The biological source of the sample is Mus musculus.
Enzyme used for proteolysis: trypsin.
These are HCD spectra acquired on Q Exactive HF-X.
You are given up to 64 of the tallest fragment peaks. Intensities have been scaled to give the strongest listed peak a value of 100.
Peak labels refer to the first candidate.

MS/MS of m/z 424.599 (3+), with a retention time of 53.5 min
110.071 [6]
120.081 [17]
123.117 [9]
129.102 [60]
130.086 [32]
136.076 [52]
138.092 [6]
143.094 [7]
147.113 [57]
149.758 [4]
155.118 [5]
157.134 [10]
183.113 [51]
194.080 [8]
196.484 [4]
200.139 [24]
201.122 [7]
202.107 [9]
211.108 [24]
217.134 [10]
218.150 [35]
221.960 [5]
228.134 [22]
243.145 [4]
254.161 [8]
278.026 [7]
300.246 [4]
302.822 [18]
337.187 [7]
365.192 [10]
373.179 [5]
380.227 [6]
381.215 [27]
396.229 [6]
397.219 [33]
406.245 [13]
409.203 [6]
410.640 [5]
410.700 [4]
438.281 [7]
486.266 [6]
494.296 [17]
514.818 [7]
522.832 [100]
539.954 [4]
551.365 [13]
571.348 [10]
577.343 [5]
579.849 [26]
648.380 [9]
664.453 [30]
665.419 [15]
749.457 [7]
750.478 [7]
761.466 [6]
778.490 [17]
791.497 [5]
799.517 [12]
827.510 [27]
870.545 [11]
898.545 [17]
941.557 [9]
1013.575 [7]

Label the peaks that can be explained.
{"y1": 147.113, "y2": 218.150, "y3": 381.215, "y4": 494.296, "y7": 791.497, "y9++": 522.832, "y10++": 579.849, "b2": 228.134, "b6": 665.419, "b7": 778.490, "y1-H2O": 129.102, "y1-NH3": 130.086, "y2-NH3": 201.122, "y10-NH3++": 571.348, "b2-NH3": 211.108, "b5-NH3": 577.343, "b6-NH3": 648.380, "b7-NH3": 761.466, "a2": 200.139, "int PR": 254.161, "int PRLA": 438.281, "int PRLAI": 551.365, "int PRLAIL": 664.453, "immonium Y": 136.076}

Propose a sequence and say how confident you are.
LNPRLAILYAK
Confidence: secure

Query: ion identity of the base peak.
The ion y9++ accounts for m/z 522.832: the last 9 residues (PRLAILYAK), charge 2+.

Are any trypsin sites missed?
No cut occurred after R4, so the count is 1.

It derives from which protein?
Hsc70-interacting protein (St13, Q99L47), residues 142 to 152.